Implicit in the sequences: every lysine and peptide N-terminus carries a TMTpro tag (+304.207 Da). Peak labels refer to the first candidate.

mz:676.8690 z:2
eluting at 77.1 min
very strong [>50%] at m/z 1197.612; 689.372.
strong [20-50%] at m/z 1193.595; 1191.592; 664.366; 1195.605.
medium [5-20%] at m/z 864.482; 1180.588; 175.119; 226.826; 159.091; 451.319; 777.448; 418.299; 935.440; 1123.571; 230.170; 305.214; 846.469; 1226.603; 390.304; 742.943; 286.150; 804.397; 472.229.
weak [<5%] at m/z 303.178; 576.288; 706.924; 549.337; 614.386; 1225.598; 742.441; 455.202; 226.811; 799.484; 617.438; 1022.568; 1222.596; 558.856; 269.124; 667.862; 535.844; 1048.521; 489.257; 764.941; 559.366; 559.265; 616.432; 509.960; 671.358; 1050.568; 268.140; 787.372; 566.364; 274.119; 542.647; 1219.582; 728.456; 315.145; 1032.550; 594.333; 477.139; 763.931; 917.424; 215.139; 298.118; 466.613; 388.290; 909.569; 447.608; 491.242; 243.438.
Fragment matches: 175.119 y(1)+, 303.178 y(2)+, 489.257 y(3)+, 576.288 y(4)+, 689.372 y(5)+, 804.397 y(6)+, 935.440 y(7)+, 418.299 b(1)+, 549.337 b(2)+, 664.366 b(3)+, 777.448 b(4)+, 864.482 b(5)+, 1050.568 b(6)+, 286.150 y(2)-NH3+, 472.229 y(3)-NH3+, 559.265 y(4)-NH3+, 671.358 y(5)-H2O+, 787.372 y(6)-NH3+, 917.424 y(7)-H2O+, 846.469 b(5)-H2O+, 1032.550 b(6)-H2O+, 390.304 a(1)+, 1022.568 a(6)+, 667.862 precursor-H2O++, 159.091 immonium W, 305.214 cleaved tag
What it could be:
#1 LMDLSWQR | 99%
Modifications: only the fixed ones; Chemical formula: C54[13C]7H98N14[15N]2O16S; Calculated monoisotopic mass: 1351.7243 Da; Precursor error: -0.6 ppm; Explained intensity: 41%; Neutral mass: 1351.723 Da; Order not fixed by the main ion series: none

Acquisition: The proteins underwent trypsin digestion. The mass spectrometer was Orbitrap Fusion Lumos.